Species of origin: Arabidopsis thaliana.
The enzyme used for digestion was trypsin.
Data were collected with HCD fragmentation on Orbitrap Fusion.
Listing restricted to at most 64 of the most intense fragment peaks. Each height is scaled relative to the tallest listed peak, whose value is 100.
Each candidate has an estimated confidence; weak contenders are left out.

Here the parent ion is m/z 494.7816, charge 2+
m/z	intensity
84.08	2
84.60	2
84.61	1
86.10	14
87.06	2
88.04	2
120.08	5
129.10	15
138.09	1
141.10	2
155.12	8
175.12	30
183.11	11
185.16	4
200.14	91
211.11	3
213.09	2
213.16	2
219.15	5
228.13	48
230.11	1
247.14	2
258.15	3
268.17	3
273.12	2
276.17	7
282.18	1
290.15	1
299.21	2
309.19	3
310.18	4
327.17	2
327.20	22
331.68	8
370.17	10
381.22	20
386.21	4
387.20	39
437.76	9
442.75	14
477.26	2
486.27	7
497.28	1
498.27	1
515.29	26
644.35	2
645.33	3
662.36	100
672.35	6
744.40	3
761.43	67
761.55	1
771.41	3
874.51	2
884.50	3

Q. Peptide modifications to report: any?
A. None to report.

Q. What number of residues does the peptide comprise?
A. Number of residues: 8.

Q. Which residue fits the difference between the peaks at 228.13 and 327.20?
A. The match is valine (V): gap 99.07, residue mass 99.07.

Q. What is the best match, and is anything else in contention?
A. NLVFKPDR (prob. 99%)

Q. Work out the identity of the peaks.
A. imm. K-NH3 at 84.08, imm. L/I at 86.10, a1 at 87.06, imm. D at 88.04, imm. F at 120.08, y1 at 175.12, internal LV-CO at 185.16, a2 at 200.14, b2-NH3 at 211.11, internal PD at 213.09, internal LV at 213.16, internal VF-CO at 219.15, b2 at 228.13, internal VF at 247.14, y4++ at 258.15, y2-NH3 at 273.12, internal FK at 276.17, y2 at 290.15, a3 at 299.21, b3-H2O at 309.19, b3-NH3 at 310.18, b3 at 327.20, y5++ at 331.68, y3-NH3 at 370.17, y6++ at 381.22, y3 at 387.20, y7++ at 437.76, precursor-NH3++ at 486.27, y4-H2O at 497.28, y4-NH3 at 498.27, y4 at 515.29, y5-H2O at 644.35, y5-NH3 at 645.33, y5 at 662.36, y6-NH3 at 744.40, y6 at 761.43, y7 at 874.51

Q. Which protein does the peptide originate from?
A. Protein CURVATURE THYLAKOID 1B, chloroplastic (CURT1B, Q8LCA1), residues 149 to 156.

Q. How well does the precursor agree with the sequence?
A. The error is -1.5 ppm, given a calculated m/z of 494.7824.

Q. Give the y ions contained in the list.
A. y1, y2, y3, y4, y5, y6 and y7.